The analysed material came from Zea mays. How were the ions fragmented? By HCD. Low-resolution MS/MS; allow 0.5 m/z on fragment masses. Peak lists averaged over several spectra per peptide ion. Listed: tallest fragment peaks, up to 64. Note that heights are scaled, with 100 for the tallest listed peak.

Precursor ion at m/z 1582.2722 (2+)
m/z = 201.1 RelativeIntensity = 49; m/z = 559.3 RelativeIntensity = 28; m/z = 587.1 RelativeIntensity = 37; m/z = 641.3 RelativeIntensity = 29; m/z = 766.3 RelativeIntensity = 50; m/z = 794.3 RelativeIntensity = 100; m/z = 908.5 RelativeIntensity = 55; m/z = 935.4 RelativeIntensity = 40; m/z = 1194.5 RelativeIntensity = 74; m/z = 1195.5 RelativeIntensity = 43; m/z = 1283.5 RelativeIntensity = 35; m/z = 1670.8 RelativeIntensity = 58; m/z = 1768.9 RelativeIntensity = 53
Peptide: EFVLPEIDSDHIVSLFEGNSNLFWAER
ID confidence: tentative
Annotated peaks:
935.4	y7
1768.9	y15